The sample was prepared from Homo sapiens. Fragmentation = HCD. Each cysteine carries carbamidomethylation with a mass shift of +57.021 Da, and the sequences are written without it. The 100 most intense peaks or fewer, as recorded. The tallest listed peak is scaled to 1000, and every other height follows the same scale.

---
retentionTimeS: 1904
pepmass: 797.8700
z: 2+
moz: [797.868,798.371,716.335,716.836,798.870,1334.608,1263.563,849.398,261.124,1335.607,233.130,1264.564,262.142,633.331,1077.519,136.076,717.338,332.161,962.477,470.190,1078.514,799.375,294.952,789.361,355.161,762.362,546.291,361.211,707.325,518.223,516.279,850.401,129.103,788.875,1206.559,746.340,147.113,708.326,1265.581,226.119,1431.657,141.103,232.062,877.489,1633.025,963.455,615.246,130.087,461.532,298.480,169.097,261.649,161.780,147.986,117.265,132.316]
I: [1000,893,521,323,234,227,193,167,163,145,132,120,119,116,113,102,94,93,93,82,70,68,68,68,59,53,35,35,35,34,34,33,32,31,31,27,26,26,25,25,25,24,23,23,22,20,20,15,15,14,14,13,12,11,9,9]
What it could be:
1) YPAGEDLSESGQVDK: 0.99
Modifications: none | Calculated monoisotopic mass: 1593.7158 Da | Matched intensity: 95% | Cleavages seen: 13 of 14 | Source protein: C-Jun-amino-terminal kinase-interacting protein 4 (SPAG9, O60271) | Species: Homo sapiens | Precursor neutral mass: 1593.725 Da | Residues whose order the peaks leave open: G11-Q12
Peak annotations: 129.10: y1-H2O, 130.09: y1-NH3, 136.08: imm Y, 141.10: PA-CO internal, 147.11: y1, 169.10: PA internal, 226.12: PAG internal, 233.13: a2, 261.12: b2, 262.14: y2, 332.16: b3, 355.16: PAGE internal, 361.21: y3, 470.19: PAGED internal, 518.22: b5, 546.29: y5, 615.25: b6-H2O, 633.33: y6, 707.33: y14-H2O++, 716.34: y14++, 716.84: y14++ 13C, 717.34: y14++ 13C2, 746.34: b7, 762.36: y7, 788.88: prec-H2O++, 789.36: prec-NH3++, 797.87: prec++, 798.37: prec++ 13C, 798.87: prec++ 13C2, 799.38: prec++ 13C3, 849.40: y8, 850.40: y8 13C, 962.48: y9, 1077.52: y10, 1078.51: y10 13C, 1206.56: y11, 1263.56: y12, 1264.56: y12 13C, 1334.61: y13, 1335.61: y13 13C, 1431.66: y14